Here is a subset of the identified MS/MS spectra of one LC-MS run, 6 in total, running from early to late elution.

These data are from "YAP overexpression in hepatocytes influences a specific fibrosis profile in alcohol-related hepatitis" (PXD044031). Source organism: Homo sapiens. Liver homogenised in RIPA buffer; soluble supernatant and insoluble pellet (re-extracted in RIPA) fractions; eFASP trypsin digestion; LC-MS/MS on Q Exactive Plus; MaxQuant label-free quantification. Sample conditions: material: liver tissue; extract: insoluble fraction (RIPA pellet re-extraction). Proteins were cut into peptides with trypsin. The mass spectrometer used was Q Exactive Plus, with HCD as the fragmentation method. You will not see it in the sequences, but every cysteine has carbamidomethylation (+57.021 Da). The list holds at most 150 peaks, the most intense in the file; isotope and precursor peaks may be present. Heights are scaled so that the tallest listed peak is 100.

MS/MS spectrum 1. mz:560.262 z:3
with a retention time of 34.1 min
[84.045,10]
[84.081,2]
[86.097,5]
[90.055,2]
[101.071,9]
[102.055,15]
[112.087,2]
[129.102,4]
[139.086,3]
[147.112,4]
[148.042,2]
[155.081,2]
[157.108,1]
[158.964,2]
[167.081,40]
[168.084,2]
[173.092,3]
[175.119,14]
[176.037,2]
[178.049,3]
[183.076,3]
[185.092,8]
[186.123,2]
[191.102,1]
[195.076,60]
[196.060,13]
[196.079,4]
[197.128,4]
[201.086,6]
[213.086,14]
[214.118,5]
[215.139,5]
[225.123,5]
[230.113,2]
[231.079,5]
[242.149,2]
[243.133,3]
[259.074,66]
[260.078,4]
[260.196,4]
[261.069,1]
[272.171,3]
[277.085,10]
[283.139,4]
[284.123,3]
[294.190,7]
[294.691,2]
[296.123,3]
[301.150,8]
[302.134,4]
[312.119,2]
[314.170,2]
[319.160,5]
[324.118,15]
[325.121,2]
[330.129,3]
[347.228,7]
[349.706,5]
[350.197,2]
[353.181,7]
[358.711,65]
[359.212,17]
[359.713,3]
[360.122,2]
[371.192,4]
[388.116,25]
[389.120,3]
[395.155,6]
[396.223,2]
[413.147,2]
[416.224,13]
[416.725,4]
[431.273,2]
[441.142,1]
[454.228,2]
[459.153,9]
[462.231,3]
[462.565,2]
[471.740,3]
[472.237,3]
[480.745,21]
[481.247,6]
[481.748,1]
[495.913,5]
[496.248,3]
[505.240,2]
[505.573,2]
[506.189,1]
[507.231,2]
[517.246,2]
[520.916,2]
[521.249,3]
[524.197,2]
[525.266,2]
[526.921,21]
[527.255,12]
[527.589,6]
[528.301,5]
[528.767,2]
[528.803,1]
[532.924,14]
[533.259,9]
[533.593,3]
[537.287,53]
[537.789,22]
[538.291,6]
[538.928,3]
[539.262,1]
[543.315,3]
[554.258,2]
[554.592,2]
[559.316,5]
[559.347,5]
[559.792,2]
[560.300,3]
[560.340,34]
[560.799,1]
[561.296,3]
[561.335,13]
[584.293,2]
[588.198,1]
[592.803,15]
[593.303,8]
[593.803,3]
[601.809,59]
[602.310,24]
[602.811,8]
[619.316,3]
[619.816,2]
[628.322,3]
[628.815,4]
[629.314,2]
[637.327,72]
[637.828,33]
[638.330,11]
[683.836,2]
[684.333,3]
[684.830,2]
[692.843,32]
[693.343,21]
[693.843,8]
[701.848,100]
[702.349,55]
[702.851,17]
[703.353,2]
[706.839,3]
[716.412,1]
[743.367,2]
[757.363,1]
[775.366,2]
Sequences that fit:
* EM(ox)EAELEDERKQR: 99%
Precursor neutral mass: 1677.764 Da
Marked peaks: [(175.119, "y1"), (431.273, "y3"), (294.190, "y4 2+"), (716.412, "y5"), (358.711, "y5 2+"), (416.224, "y6 2+"), (480.745, "y7 2+"), (537.287, "y8 2+"), (601.809, "y9 2+"), (637.327, "y10 2+"), (701.848, "y11 2+"), (775.366, "y12 2+"), (517.246, "y12 3+"), (277.085, "b2"), (157.108, "y1-H2O"), (349.706, "y5-H2O 2+"), (350.197, "y5-NH3 2+"), (471.740, "y7-H2O 2+"), (592.803, "y9-H2O 2+"), (628.322, "y10-H2O 2+"), (628.815, "y10-NH3 2+"), (692.843, "y11-H2O 2+"), (743.367, "y12-CH4SO 2+"), (213.086, "b2-CH4SO"), (259.074, "b2-H2O"), (388.116, "b3-H2O"), (459.153, "b4-H2O"), (588.198, "b5-H2O"), (102.055, "a1"), (538.928, "p-CH4SO 3+"), (554.258, "p-H2O 3+"), (173.092, "int EA-CO"), (183.076, "int EA-H2O"), (201.086, "int EA"), (215.139, "int EL-CO"), (225.123, "int EL-H2O"), (243.133, "int EL"), (312.119, "int EAE-H2O"), (314.170, "int AEL"), (330.129, "int EAE"), (84.045, "imm(E-H2O)"), (84.081, "imm(K-NH3)"), (86.097, "imm(L/I)"), (101.071, "imm(Q)"), (112.087, "imm(R-NH3)"), (260.078, "b2-H2O isotope"), (294.691, "y4 2+ isotope"), (359.212, "y5 2+ isotope"), (359.713, "y5 2+ 2nd isotope"), (389.120, "b3-H2O isotope"), (416.725, "y6 2+ isotope"), (472.237, "y7-H2O 2+ isotope"), (481.247, "y7 2+ isotope"), (481.748, "y7 2+ 2nd isotope"), (537.789, "y8 2+ isotope"), (538.291, "y8 2+ 2nd isotope"), (539.262, "p-CH4SO 3+ isotope"), (554.592, "p-H2O 3+ isotope"), (593.303, "y9-H2O 2+ isotope"), (593.803, "y9-H2O 2+ 2nd isotope"), (602.310, "y9 2+ isotope"), (602.811, "y9 2+ 2nd isotope"), (629.314, "y10-NH3 2+ isotope"), (637.828, "y10 2+ isotope"), (638.330, "y10 2+ 2nd isotope"), (693.343, "y11-H2O 2+ isotope"), (693.843, "y11-H2O 2+ 2nd isotope"), (702.349, "y11 2+ isotope"), (702.851, "y11 2+ 2nd isotope"), (703.353, "y11 2+ 3rd isotope")]

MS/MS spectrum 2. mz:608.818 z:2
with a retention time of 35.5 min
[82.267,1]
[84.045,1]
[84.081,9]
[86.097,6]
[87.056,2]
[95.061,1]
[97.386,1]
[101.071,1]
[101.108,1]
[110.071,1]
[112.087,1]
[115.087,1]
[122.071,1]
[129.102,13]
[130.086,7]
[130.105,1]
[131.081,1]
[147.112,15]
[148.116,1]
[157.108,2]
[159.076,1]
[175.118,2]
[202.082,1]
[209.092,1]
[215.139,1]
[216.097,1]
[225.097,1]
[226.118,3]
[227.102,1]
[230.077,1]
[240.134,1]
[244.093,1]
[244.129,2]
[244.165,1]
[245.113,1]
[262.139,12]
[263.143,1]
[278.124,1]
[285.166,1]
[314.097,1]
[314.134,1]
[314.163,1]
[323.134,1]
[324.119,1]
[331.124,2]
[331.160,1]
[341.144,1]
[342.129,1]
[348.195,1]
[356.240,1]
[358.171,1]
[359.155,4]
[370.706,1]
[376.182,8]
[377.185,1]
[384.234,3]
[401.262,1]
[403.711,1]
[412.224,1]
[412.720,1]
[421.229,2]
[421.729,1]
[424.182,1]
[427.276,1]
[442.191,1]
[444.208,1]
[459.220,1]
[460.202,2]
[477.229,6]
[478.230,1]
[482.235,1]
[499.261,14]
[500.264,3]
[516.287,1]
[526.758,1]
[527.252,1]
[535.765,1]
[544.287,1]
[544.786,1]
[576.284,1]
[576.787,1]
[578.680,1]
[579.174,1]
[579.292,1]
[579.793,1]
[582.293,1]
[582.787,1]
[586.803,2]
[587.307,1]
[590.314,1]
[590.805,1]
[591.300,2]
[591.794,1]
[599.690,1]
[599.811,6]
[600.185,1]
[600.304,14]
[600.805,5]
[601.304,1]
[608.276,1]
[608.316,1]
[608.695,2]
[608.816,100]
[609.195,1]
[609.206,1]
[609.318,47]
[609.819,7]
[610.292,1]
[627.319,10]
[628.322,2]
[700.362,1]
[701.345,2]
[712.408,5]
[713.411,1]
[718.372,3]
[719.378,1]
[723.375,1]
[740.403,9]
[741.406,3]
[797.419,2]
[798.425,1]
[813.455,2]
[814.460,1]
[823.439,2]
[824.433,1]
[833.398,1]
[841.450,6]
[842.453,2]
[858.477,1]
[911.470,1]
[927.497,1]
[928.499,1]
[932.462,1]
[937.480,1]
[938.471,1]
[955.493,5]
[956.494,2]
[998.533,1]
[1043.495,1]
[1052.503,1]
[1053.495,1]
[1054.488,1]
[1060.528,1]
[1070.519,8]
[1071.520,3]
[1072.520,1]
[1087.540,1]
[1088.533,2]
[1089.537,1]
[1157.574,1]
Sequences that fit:
* RQVDQLTNDK: 99%
Precursor neutral mass: 1215.621 Da
Marked peaks: [(147.112, "y1"), (262.139, "y2"), (376.182, "y3"), (477.229, "y4"), (590.314, "y5"), (718.372, "y6"), (833.398, "y7"), (932.462, "y8"), (1060.528, "y9"), (285.166, "b2"), (384.234, "b3"), (499.261, "b4"), (627.319, "b5"), (314.163, "b5 2+"), (740.403, "b6"), (370.706, "b6 2+"), (841.450, "b7"), (421.229, "b7 2+"), (955.493, "b8"), (1070.519, "b9"), (535.765, "b9 2+"), (129.102, "y1-H2O"), (130.086, "y1-NH3"), (244.129, "y2-H2O"), (245.113, "y2-NH3"), (358.171, "y3-H2O"), (359.155, "y3-NH3"), (459.220, "y4-H2O"), (460.202, "y4-NH3"), (700.362, "y6-H2O"), (701.345, "y6-NH3"), (1043.495, "y9-NH3"), (482.235, "b4-NH3"), (723.375, "b6-NH3"), (823.439, "b7-H2O"), (412.224, "b7-H2O 2+"), (412.720, "b7-NH3 2+"), (937.480, "b8-H2O"), (938.471, "b8-NH3"), (1052.503, "b9-H2O"), (1053.495, "b9-NH3"), (526.758, "b9-H2O 2+"), (527.252, "b9-NH3 2+"), (356.240, "a3"), (712.408, "a6"), (813.455, "a7"), (927.497, "a8"), (599.811, "p-H2O 2+"), (600.304, "p-NH3 2+"), (608.816, "p 2+"), (202.082, "int ND-CO"), (215.139, "int LT"), (216.097, "int TN"), (230.077, "int ND"), (244.093, "int DQ"), (331.124, "int TND"), (444.208, "int LTND"), (84.045, "imm(Q-NH3)"), (84.081, "imm(K-NH3)"), (86.097, "imm(L/I)"), (87.056, "imm(N)"), (101.071, "imm(Q)"), (101.108, "imm(K)"), (112.087, "imm(R-NH3)"), (130.105, "y1-H2O isotope"), (148.116, "y1 isotope"), (263.143, "y2 isotope"), (377.185, "y3 isotope"), (421.729, "b7 2+ isotope"), (478.230, "y4 isotope"), (500.264, "b4 isotope"), (600.805, "p-NH3 2+ isotope"), (601.304, "p-NH3 2+ 2nd isotope"), (609.318, "p 2+ isotope"), (609.819, "p 2+ 2nd isotope"), (628.322, "b5 isotope"), (713.411, "a6 isotope"), (719.378, "y6 isotope"), (741.406, "b6 isotope"), (814.460, "a7 isotope"), (842.453, "b7 isotope"), (928.499, "a8 isotope"), (956.494, "b8 isotope"), (1071.520, "b9 isotope"), (1072.520, "b9 2nd isotope")]

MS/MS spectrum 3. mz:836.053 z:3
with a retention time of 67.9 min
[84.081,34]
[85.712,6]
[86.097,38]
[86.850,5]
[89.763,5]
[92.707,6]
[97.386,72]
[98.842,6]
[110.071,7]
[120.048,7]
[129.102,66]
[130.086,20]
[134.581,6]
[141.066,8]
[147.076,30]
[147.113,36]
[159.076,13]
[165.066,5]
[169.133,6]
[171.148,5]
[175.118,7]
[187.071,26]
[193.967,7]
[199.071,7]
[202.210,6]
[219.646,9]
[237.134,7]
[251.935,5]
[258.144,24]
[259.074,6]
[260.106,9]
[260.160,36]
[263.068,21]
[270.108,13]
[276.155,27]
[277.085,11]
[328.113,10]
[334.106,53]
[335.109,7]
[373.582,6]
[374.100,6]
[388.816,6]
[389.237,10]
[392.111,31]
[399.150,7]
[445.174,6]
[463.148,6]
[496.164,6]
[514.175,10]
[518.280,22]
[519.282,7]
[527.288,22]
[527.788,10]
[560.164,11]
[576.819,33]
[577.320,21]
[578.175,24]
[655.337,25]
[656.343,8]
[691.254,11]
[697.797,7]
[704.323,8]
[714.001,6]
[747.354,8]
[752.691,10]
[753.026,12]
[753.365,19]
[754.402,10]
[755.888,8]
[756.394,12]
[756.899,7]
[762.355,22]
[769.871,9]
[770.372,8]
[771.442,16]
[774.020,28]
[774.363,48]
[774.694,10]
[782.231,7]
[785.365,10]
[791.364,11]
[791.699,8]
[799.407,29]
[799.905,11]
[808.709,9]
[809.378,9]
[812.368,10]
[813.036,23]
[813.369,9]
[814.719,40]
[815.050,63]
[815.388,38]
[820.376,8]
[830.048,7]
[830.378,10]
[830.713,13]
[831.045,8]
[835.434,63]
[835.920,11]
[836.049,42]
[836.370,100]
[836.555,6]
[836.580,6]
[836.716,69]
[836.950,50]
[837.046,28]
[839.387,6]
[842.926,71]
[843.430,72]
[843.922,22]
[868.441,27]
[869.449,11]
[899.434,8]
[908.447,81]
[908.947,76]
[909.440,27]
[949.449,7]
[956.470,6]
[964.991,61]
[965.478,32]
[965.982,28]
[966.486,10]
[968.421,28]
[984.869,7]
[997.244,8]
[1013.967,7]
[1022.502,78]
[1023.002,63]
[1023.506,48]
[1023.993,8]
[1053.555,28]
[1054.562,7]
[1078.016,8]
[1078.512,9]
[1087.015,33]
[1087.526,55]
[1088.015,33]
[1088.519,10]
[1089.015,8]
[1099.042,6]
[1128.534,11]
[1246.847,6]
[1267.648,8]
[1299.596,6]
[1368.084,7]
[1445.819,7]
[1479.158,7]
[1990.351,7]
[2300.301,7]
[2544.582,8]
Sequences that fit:
* ADM(ox)EDLMSSKDDVGKNVHELEK: 99%
Precursor neutral mass: 2505.137 Da
Marked peaks: [(147.113, "y1"), (276.155, "y2"), (389.237, "y3"), (518.280, "y4"), (655.337, "y5"), (754.402, "y6"), (868.441, "y7"), (1053.555, "y9"), (527.288, "y9 2+"), (576.819, "y10 2+"), (1267.648, "y11"), (755.888, "y13 2+"), (799.407, "y14 2+"), (842.926, "y15 2+"), (908.447, "y16 2+"), (964.991, "y17 2+"), (1022.502, "y18 2+"), (1087.015, "y19 2+"), (812.368, "y21 3+"), (187.071, "b2"), (334.106, "b3"), (463.148, "b4"), (578.175, "b5"), (691.254, "b6"), (129.102, "y1-H2O"), (130.086, "y1-NH3"), (258.144, "y2-H2O"), (899.434, "y16-H2O 2+"), (956.470, "y17-NH3 2+"), (1078.016, "y19-H2O 2+"), (270.108, "b3-CH4SO"), (399.150, "b4-CH4SO"), (514.175, "b5-CH4SO"), (560.164, "b5-H2O"), (159.076, "a2"), (814.719, "p-CH4SO 3+"), (830.048, "p-H2O 3+"), (836.049, "p 3+"), (237.134, "int VH"), (259.074, "int M(ox)E-H2O"), (263.068, "int DM(ox)"), (277.085, "int M(ox)E"), (374.100, "int DM(ox)E-H2O"), (392.111, "int DM(ox)E"), (84.081, "imm(K-NH3)"), (86.097, "imm(L/I)"), (110.071, "imm(H)"), (335.109, "b3 isotope"), (519.282, "y4 isotope"), (527.788, "y9 2+ isotope"), (577.320, "y10 2+ isotope"), (656.343, "y5 isotope"), (756.394, "y13 2+ isotope"), (756.899, "y13 2+ 2nd isotope"), (799.905, "y14 2+ isotope"), (815.050, "p-CH4SO 3+ isotope"), (815.388, "p-CH4SO 3+ 2nd isotope"), (830.378, "p-H2O 3+ isotope"), (830.713, "p-H2O 3+ 2nd isotope"), (831.045, "p-H2O 3+ 3rd isotope"), (843.430, "y15 2+ isotope"), (869.449, "y7 isotope"), (908.947, "y16 2+ isotope"), (1023.002, "y18 2+ isotope"), (1023.506, "y18 2+ 2nd isotope"), (1054.562, "y9 isotope"), (1078.512, "y19-H2O 2+ isotope")]

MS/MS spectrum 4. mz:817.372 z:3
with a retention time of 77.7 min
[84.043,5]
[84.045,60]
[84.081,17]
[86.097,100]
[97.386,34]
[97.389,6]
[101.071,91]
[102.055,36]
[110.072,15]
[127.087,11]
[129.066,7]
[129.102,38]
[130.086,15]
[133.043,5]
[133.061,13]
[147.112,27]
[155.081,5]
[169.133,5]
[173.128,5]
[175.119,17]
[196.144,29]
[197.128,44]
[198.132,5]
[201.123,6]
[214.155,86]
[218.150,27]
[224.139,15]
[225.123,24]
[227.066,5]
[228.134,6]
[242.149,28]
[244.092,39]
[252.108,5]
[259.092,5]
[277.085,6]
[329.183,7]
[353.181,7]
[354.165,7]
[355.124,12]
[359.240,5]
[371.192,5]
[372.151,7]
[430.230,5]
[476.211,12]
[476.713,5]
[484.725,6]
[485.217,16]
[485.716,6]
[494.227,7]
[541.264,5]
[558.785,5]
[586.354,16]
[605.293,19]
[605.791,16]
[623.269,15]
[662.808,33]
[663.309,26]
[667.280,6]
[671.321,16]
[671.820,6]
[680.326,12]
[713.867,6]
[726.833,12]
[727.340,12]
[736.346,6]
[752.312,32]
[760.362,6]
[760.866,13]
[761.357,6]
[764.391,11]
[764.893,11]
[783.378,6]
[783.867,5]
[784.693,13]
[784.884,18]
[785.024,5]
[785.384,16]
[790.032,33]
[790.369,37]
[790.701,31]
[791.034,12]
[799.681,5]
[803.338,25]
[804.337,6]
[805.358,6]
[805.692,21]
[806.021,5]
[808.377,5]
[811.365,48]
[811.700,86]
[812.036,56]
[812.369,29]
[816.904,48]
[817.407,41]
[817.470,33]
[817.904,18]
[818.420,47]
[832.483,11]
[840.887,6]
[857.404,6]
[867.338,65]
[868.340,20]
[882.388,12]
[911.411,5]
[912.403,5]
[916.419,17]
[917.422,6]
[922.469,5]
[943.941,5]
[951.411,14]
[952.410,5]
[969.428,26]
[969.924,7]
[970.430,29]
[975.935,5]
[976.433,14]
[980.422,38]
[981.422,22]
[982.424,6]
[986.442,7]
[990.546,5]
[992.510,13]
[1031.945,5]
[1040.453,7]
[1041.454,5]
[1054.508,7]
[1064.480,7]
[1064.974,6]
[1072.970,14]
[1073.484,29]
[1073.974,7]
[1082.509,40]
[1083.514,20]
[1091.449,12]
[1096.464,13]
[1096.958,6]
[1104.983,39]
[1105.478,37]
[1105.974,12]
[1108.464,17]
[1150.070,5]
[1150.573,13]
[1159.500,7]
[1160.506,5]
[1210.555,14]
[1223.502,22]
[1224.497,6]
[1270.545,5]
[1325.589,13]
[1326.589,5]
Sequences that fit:
* QLEEERNSLQDQLDEEM(ox)EAK: 99%
Precursor neutral mass: 2449.094 Da
Marked peaks: [(147.112, "y1"), (218.150, "y2"), (494.227, "y4"), (623.269, "y5"), (752.312, "y6"), (867.338, "y7"), (980.422, "y8"), (1223.502, "y10"), (911.411, "y15 2+"), (975.935, "y16 2+"), (1040.453, "y17 2+"), (1104.983, "y18 2+"), (242.149, "b2"), (371.192, "b3"), (129.102, "y1-H2O"), (130.086, "y1-NH3"), (201.123, "y2-NH3"), (329.183, "y3-H2O"), (430.230, "y4-CH4SO"), (803.338, "y7-CH4SO"), (916.419, "y8-CH4SO"), (1091.449, "y9-NH3"), (667.280, "y11-H2O 2+"), (943.941, "y16-CH4SO 2+"), (1031.945, "y17-NH3 2+"), (1096.464, "y18-NH3 2+"), (224.139, "b2-H2O"), (225.123, "b2-NH3"), (353.181, "b3-H2O"), (354.165, "b3-NH3"), (882.388, "b7-NH3"), (969.428, "b8-NH3"), (484.725, "b8-H2O 2+"), (485.217, "b8-NH3 2+"), (1082.509, "b9-NH3"), (541.264, "b9-H2O 2+"), (605.293, "b10-H2O 2+"), (1325.589, "b11-NH3"), (662.808, "b11-H2O 2+"), (726.833, "b12-H2O 2+"), (783.378, "b13-H2O 2+"), (783.867, "b13-NH3 2+"), (840.887, "b14-H2O 2+"), (970.430, "b16-NH3 2+"), (101.071, "a1"), (214.155, "a2"), (811.365, "p-H2O 3+"), (811.700, "p-NH3 3+"), (244.092, "int QD"), (259.092, "int EE"), (277.085, "int EM(ox)"), (372.151, "int QDQ"), (84.045, "imm(E-H2O)"), (84.081, "imm(K-NH3)"), (86.097, "imm(L/I)"), (102.055, "imm(E)"), (485.716, "b8-NH3 2+ isotope"), (605.791, "b10-H2O 2+ isotope"), (663.309, "b11-H2O 2+ isotope"), (727.340, "b12-H2O 2+ isotope"), (804.337, "y7-CH4SO isotope"), (812.036, "p-NH3 3+ isotope"), (812.369, "p-NH3 3+ 2nd isotope"), (868.340, "y7 isotope"), (917.422, "y8-CH4SO isotope"), (981.422, "y8 isotope"), (982.424, "y8 2nd isotope"), (1083.514, "b9-NH3 isotope"), (1096.958, "y18-NH3 2+ isotope"), (1105.478, "y18 2+ isotope"), (1105.974, "y18 2+ 2nd isotope"), (1224.497, "y10 isotope"), (1326.589, "b11-NH3 isotope")]

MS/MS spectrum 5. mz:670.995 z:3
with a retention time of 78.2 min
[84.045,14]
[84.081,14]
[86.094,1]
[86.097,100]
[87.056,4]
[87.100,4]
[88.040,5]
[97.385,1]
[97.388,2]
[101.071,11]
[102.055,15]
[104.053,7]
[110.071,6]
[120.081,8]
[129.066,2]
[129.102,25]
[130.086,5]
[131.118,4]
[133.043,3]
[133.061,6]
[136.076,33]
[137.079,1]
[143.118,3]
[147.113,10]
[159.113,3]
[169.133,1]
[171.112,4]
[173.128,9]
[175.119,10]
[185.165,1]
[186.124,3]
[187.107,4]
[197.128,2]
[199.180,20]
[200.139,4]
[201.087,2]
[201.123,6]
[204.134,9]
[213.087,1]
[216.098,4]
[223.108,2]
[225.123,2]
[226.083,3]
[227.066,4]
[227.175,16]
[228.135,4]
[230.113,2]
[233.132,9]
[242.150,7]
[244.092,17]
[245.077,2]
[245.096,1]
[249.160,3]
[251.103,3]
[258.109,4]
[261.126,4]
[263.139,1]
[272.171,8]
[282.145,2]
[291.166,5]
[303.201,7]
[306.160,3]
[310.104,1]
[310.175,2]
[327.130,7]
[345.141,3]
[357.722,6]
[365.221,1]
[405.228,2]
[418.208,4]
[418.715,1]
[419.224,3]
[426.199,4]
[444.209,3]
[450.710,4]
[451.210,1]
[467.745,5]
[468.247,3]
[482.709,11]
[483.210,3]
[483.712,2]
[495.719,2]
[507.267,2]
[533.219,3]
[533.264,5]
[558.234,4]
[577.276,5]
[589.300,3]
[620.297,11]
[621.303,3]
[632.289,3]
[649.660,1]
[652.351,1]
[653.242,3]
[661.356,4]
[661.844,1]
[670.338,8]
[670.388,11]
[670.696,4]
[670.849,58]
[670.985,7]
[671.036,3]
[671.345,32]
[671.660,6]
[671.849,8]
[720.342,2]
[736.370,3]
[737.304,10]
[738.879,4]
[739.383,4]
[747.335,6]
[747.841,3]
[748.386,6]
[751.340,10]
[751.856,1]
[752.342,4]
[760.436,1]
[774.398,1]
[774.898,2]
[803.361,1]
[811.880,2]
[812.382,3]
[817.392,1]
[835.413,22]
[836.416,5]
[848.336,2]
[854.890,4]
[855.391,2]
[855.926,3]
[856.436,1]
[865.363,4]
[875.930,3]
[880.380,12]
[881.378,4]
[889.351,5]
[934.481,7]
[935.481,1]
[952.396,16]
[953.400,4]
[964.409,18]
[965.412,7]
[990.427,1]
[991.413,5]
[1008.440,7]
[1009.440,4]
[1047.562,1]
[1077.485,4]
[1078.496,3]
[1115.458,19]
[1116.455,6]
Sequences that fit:
* M(ox)LKAEMEDLVSSKDDVGK: 99%
Precursor neutral mass: 2009.963 Da
Marked peaks: [(147.113, "y1"), (204.134, "y2"), (303.201, "y3"), (661.356, "y6"), (748.386, "y7"), (835.413, "y8"), (418.208, "y8 2+"), (934.481, "y9"), (467.745, "y9 2+"), (1047.562, "y10"), (811.880, "y15 2+"), (875.930, "y16 2+"), (261.126, "b2"), (589.300, "b5"), (720.342, "b6"), (964.409, "b8"), (482.709, "b8 2+"), (1077.485, "b9"), (854.890, "b15 2+"), (129.102, "y1-H2O"), (130.086, "y1-NH3"), (186.124, "y2-H2O"), (187.107, "y2-NH3"), (803.361, "y15-NH3 2+"), (197.128, "b2-CH4SO"), (233.132, "a2"), (649.660, "p-CH4SO 3+"), (84.045, "imm(E-H2O)"), (84.081, "imm(K-NH3)"), (86.097, "imm(L/I)"), (88.040, "imm(D)"), (102.055, "imm(E)"), (104.053, "imm(M)"), (87.100, "imm(L/I) isotope"), (468.247, "y9 2+ isotope"), (483.210, "b8 2+ isotope"), (483.712, "b8 2+ 2nd isotope"), (812.382, "y15 2+ isotope"), (836.416, "y8 isotope"), (855.391, "b15 2+ isotope"), (935.481, "y9 isotope"), (965.412, "b8 isotope"), (1078.496, "b9 isotope")]
Probably mixed in: ILYSQCGDVMR (2+), giving y1 175.119, b2 227.175, y2 306.160, y3 405.228, y5 577.276, y6 737.304, y7 865.363, y8 952.396, y9 1115.458

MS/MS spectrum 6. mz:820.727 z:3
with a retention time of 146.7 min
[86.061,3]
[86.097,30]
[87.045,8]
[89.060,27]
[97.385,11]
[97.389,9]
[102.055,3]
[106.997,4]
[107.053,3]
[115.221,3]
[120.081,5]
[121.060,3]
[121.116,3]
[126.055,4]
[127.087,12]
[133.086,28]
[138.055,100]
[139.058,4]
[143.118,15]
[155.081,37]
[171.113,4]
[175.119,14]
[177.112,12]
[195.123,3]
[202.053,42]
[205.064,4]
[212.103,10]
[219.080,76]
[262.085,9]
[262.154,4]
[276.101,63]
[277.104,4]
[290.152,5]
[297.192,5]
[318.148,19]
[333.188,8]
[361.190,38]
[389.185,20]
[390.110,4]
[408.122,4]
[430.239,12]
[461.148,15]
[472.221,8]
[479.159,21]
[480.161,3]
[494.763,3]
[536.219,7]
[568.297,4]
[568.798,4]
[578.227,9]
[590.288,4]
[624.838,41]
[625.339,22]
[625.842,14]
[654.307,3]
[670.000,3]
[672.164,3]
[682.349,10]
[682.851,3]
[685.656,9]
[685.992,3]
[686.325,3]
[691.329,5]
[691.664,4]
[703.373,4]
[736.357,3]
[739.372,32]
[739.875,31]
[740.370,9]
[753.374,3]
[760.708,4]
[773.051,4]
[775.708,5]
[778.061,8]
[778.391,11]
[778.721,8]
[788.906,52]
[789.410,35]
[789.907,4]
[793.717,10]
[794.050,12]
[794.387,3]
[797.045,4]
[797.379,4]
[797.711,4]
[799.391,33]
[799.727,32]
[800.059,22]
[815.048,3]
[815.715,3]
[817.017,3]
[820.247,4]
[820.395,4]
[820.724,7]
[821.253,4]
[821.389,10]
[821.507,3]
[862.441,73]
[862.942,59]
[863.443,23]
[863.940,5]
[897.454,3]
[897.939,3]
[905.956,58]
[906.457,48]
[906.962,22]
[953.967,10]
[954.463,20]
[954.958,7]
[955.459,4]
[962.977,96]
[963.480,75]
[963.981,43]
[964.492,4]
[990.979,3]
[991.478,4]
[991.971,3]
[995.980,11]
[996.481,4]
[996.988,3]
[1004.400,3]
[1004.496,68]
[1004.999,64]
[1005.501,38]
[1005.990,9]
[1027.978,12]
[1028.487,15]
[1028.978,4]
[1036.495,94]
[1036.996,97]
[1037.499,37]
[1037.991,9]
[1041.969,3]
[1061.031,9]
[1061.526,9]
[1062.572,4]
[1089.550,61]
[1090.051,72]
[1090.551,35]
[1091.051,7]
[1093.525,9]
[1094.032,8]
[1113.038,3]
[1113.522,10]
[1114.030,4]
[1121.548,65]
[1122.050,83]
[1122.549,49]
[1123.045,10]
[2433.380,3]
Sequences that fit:
* AM(ox)GIM(ox)NSFVNDIFERIAGEASR: 99%
Precursor neutral mass: 2459.159 Da
Marked peaks: [(175.119, "y1"), (262.154, "y2"), (333.188, "y3"), (590.288, "y6"), (703.373, "y7"), (430.239, "y8 2+"), (494.763, "y9 2+"), (568.297, "y10 2+"), (624.838, "y11 2+"), (682.349, "y12 2+"), (739.372, "y13 2+"), (788.906, "y14 2+"), (862.441, "y15 2+"), (905.956, "y16 2+"), (962.977, "y17 2+"), (1036.495, "y18 2+"), (1121.548, "y20 2+"), (797.045, "y21 3+"), (219.080, "b2"), (276.101, "b3"), (389.185, "b4"), (536.219, "b5"), (953.967, "y17-H2O 2+"), (954.463, "y17-NH3 2+"), (1004.496, "y18-CH4SO 2+"), (1027.978, "y18-NH3 2+"), (1089.550, "y20-CH4SO 2+"), (1113.038, "y20-NH3 2+"), (155.081, "b2-CH4SO"), (212.103, "b3-CH4SO"), (472.221, "b5-CH4SO"), (361.190, "a4"), (799.391, "p-CH4SO 3+"), (815.048, "p-NH3 3+"), (820.724, "p 3+"), (143.118, "int GI-CO"), (171.113, "int GI"), (205.064, "int M(ox)G"), (262.085, "int M(ox)N"), (318.148, "int M(ox)GI"), (86.097, "imm(L/I)"), (102.055, "imm(E)"), (120.081, "imm(F)"), (277.104, "b3 isotope"), (568.798, "y10 2+ isotope"), (625.339, "y11 2+ isotope"), (625.842, "y11 2+ 2nd isotope"), (682.851, "y12 2+ isotope"), (739.875, "y13 2+ isotope"), (740.370, "y13 2+ 2nd isotope"), (789.410, "y14 2+ isotope"), (789.907, "y14 2+ 2nd isotope"), (797.379, "y21 3+ isotope"), (797.711, "y21 3+ 2nd isotope"), (799.727, "p-CH4SO 3+ isotope"), (800.059, "p-CH4SO 3+ 2nd isotope"), (862.942, "y15 2+ isotope"), (863.443, "y15 2+ 2nd isotope"), (863.940, "y15 2+ 3rd isotope"), (906.457, "y16 2+ isotope"), (906.962, "y16 2+ 2nd isotope"), (954.958, "y17-NH3 2+ isotope"), (955.459, "y17-NH3 2+ 2nd isotope"), (963.480, "y17 2+ isotope"), (963.981, "y17 2+ 2nd isotope"), (1004.999, "y18-CH4SO 2+ isotope"), (1005.501, "y18-CH4SO 2+ 2nd isotope"), (1028.487, "y18-NH3 2+ isotope"), (1036.996, "y18 2+ isotope"), (1037.499, "y18 2+ 2nd isotope"), (1090.051, "y20-CH4SO 2+ isotope"), (1090.551, "y20-CH4SO 2+ 2nd isotope"), (1091.051, "y20-CH4SO 2+ 3rd isotope"), (1122.050, "y20 2+ isotope"), (1122.549, "y20 2+ 2nd isotope"), (1123.045, "y20 2+ 3rd isotope")]